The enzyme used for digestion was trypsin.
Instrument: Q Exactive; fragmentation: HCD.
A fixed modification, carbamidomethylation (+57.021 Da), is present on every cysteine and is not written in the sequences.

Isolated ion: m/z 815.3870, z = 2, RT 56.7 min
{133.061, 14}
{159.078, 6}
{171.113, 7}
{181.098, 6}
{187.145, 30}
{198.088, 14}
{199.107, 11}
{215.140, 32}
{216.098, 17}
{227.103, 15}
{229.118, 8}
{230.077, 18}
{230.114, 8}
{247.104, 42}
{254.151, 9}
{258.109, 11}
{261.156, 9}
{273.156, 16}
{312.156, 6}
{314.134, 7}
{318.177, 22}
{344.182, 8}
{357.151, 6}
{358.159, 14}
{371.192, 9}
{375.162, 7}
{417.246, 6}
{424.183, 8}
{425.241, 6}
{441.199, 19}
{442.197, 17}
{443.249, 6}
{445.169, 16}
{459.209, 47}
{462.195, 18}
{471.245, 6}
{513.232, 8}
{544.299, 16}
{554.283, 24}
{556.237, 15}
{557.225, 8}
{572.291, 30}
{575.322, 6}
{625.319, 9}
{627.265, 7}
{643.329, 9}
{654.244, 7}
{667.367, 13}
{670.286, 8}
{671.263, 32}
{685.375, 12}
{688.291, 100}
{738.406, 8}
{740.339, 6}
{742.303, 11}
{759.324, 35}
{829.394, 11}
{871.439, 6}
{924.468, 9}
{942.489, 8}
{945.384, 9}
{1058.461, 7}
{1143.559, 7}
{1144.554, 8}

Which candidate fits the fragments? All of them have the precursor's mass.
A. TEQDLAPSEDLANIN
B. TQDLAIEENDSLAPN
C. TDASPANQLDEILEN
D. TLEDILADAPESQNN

Answer D: TLEDILADAPESQNN.

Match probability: 0.99
Fragment assignments:
688.291 → y6
459.209 → b4
247.104 → y2
759.324 → y7
215.140 → b2
671.263 → y6-NH3
572.291 → b5
187.145 → a2
554.283 → b5-H2O
441.199 → b4-H2O
462.195 → y4
230.077 → y2-NH3
442.197 → int PESQ
216.098 → int SQ
544.299 → a5
445.169 → y4-NH3
227.103 → int PE
556.237 → int PESQN
358.159 → int LED
198.088 → int SQ-H2O
133.061 → y1
667.367 → b6-H2O
685.375 → b6
258.109 → int ADA
199.107 → int PE-CO
742.303 → y7-NH3
924.468 → b9-H2O
371.192 → int LADA
945.384 → y9
344.182 → b3
229.118 → int DI
942.489 → b9
670.286 → y6-H2O
738.406 → b7-H2O
314.134 → int PES
375.162 → y3
1058.461 → y10
471.245 → int LEDI
871.439 → b8
357.151 → y3-H2O